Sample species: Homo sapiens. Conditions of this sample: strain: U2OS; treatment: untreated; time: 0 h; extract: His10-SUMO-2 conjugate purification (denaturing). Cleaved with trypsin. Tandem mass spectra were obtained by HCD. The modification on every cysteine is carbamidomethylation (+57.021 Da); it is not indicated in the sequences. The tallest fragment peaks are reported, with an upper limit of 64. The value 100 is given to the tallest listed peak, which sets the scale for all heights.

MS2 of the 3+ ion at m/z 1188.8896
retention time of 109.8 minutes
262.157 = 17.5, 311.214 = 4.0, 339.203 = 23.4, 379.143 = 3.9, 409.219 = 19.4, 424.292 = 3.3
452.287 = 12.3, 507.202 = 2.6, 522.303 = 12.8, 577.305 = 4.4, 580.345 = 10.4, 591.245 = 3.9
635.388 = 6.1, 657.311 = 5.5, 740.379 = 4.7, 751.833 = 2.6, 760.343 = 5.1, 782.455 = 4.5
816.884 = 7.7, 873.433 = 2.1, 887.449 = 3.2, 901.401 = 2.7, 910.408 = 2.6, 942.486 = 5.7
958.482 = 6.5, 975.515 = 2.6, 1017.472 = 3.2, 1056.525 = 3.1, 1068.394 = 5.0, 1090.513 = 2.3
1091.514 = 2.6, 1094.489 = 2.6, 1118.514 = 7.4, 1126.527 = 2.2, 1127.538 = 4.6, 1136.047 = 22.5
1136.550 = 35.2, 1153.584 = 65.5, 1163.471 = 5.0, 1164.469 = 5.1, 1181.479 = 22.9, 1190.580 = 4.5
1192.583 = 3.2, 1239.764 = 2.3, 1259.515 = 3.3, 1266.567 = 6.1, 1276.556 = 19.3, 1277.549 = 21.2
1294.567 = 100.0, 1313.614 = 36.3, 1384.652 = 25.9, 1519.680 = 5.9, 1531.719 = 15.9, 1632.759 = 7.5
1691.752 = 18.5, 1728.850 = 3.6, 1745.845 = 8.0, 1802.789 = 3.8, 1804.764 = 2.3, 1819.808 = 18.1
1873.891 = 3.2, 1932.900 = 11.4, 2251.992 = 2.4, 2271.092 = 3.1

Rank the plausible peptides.
1. EATDDGHNNNLLPQIIQCFACPNCFLLFSR (secure)

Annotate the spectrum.
339.203 internal-LPQ
379.143 internal-CFA
409.219 y3
452.287 internal-LLPQ
507.202 internal-QCFA
522.303 y4
580.345 internal-PQIIQ
591.245 b11²⁺
635.388 y5
657.311 y10²⁺
740.379 internal-PQIIQC
751.833 b14-NH3²⁺
760.343 b14²⁺
782.455 y6
816.884 b15²⁺
873.433 b16²⁺
901.401 y14-H2O²⁺
910.408 y14²⁺
942.486 y7
1017.472 b18²⁺
1056.525 y8
1068.394 b10
1126.527 b20²⁺
1127.538 y18-NH3²⁺
1136.047 y18²⁺
1136.550 y9-NH3
1153.584 y9
1163.471 b11-H2O
1164.469 b11-H2O isotope
1181.479 b11
1192.583 y19²⁺
1266.567 a12
1276.556 b12-H2O
1277.549 b12-NH3
1294.567 b12
1313.614 y10
1384.652 y11
1519.680 b14
1531.719 y12
1632.759 b15
1691.752 y13
1745.845 b16
1802.789 y14-NH3
1819.808 y14
1873.891 b17
1932.900 y15
2271.092 y18

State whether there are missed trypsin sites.
No missed sites.

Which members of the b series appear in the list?
b10, b11, b12, b14, b15, b16, b17, b18 and b20.